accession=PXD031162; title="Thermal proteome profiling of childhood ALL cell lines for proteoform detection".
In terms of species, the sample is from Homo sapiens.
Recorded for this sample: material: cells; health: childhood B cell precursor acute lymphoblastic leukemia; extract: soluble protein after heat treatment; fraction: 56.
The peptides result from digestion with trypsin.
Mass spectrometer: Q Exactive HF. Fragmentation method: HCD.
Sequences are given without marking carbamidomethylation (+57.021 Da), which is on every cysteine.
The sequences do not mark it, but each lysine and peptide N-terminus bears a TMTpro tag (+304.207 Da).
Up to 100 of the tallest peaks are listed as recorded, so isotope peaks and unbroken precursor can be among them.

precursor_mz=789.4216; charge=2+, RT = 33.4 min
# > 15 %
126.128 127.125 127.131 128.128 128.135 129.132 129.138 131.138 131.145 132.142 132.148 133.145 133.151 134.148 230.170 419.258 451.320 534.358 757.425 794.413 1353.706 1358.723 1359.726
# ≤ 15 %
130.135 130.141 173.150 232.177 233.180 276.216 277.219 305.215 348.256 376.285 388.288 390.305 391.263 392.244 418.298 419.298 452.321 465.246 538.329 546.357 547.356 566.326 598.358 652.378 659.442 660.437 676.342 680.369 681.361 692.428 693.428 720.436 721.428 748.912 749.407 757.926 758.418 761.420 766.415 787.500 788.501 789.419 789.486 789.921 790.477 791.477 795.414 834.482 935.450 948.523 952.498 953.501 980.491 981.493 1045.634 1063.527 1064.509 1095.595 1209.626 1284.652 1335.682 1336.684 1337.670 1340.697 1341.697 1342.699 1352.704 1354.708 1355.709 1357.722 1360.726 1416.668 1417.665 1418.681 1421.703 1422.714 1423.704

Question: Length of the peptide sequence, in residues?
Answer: The peptide is 7 residues long.

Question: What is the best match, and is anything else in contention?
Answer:
1) NFNNWM(ox)K | 99%

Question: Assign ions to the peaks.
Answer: 126.128 [reporter], 127.125 [reporter], 127.131 [reporter], 128.128 [reporter], 128.135 [reporter], 129.132 [reporter], 129.138 [reporter], 130.135 [reporter], 130.141 [reporter], 131.138 [reporter], 131.145 [reporter], 132.142 [reporter], 132.148 [reporter], 133.145 [reporter], 133.151 [reporter], 134.148 [reporter], 305.215 [whole tag], 391.263 [a1], 419.258 [b1], 451.320 [y1], 452.321 [y1 M+1], 534.358 [y2-CH4SO], 538.329 [a2], 566.326 [b2], 598.358 [y2], 652.378 [a3], 680.369 [b3], 720.436 [y3-CH4SO], 757.425 [parent-CH4SO++], 757.926 [parent-CH4SO++ M+1], 766.415 [a4], 789.419 [parent++], 789.921 [parent++ M+1], 794.413 [b4], 795.414 [b4 M+1], 834.482 [y4-CH4SO], 948.523 [y5-CH4SO], 952.498 [a5], 953.501 [a5 M+1], 980.491 [b5], 981.493 [b5 M+1], 1063.527 [b6-CH4SO], 1095.595 [y6-CH4SO]

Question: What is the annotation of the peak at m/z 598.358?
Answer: The peak at m/z 598.358 comes from y2, that is, the last 2 residues (MK), charge 1+.

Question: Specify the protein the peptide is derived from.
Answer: mRNA cap guanine-N(7) methyltransferase (RNMT, O43148), residues 174 to 180.

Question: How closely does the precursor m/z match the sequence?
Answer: Computed m/z 789.4231, giving -2.0 ppm error.

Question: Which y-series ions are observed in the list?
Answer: y1 and y2.